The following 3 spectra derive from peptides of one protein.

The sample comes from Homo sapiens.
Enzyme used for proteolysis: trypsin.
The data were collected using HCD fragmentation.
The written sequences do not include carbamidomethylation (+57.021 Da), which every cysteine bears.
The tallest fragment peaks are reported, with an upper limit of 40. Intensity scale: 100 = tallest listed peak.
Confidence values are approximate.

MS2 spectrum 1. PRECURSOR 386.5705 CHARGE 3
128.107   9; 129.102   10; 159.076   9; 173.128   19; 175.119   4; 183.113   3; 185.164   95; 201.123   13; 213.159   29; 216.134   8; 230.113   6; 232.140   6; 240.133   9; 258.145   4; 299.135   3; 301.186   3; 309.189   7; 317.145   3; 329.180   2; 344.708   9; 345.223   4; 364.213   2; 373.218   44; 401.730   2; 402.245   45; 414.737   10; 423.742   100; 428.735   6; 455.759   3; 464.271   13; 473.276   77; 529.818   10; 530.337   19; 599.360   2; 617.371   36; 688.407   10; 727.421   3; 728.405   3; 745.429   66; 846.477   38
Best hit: VIVTGASKGIGR (0.99)
Interpreted peaks:
- 423.742: y9 2+
- 185.164: a2
- 473.276: y10 2+
- 745.429: y8
- 402.245: y4
- 373.218: y8 2+
- 846.477: y9
- 617.371: y6
- 213.159: b2
- 530.337: y5
- 173.128: VT-CO internal
- 201.123: VT internal
- 464.271: y10-H2O 2+
- 414.737: y9-H2O 2+
- 688.407: y7
- 529.818: y11 2+
- 240.133: VTG-H2O internal
- 344.708: y7 2+
- 159.076: TG internal
- 216.134: SK internal
- 309.189: y6 2+
- 230.113: TGA internal
- 232.140: y2
- 175.119: y1
- 345.223: y3
- 258.145: VTG internal
- 183.113: VT-H2O internal
- 317.145: TGAS internal
- 728.405: y8-NH3
- 727.421: y8-H2O
- 329.180: VTGA internal
- 599.360: y6-H2O
- 364.213: y8-H2O 2+

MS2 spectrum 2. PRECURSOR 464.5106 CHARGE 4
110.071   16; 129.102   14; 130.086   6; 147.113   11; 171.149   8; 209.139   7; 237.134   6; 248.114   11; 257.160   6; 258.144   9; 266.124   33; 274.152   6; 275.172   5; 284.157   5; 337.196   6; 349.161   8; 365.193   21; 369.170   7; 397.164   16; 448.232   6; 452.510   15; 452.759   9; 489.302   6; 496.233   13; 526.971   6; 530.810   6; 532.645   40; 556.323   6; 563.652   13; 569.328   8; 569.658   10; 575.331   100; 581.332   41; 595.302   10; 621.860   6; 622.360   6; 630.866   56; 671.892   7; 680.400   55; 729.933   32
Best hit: MGAHVVVTARSKETLQK (0.99)
Interpreted peaks:
- 575.331: y16 3+
- 630.866: y11 2+
- 680.400: y12 2+
- 581.332: y10 2+
- 532.645: y14 3+
- 266.124: GAH internal
- 729.933: y13 2+
- 365.193: GAHV internal
- 110.071: immonium H
- 397.164: b4
- 129.102: y1-H2O
- 496.233: b5
- 147.113: y1
- 595.302: b6
- 258.144: y2-NH3
- 671.892: y12-NH3 2+
- 209.139: HV-CO internal
- 369.170: a4
- 130.086: y1-NH3
- 237.134: HV internal
- 257.160: y2-H2O
- 530.810: y9 2+
- 556.323: y15 3+
- 489.302: y4
- 622.360: y11-H2O 2+ iso1
- 621.860: y11-H2O 2+
- 275.172: y2

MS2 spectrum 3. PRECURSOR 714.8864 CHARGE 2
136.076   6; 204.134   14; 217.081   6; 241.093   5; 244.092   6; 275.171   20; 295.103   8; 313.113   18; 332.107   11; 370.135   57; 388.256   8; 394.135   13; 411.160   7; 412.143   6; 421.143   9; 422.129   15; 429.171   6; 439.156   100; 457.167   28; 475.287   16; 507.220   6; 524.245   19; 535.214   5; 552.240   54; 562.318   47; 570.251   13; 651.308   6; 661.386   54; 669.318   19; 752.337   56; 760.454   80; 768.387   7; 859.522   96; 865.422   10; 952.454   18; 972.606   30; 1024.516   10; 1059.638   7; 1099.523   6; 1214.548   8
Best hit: [Gln->pyro-Glu]-QSNGSIVVVSSLAGK (0.99)
Interpreted peaks:
- 439.156: b5-H2O
- 859.522: y9
- 760.454: y8
- 370.135: b4
- 661.386: y7
- 552.240: b6-H2O
- 562.318: y6
- 972.606: y10
- 457.167: b5
- 275.171: y3
- 669.318: b7
- 313.113: b3
- 475.287: y5
- 204.134: y2
- 570.251: b6
- 295.103: b3-H2O
- 388.256: y4
- 1059.638: y11
- 768.387: b8
- 429.171: a5
- 651.308: b7-H2O

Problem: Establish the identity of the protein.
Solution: 11-beta-hydroxysteroid dehydrogenase 1 (HSD11B1, P28845).

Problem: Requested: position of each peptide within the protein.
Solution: VIVTGASKGIGR (37-48), MGAHVVVTARSKETLQK (57-73), QSNGSIVVVSSLAGK (160-174).

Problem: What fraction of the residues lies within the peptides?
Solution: Sequence coverage is 15% (44 of 292 residues).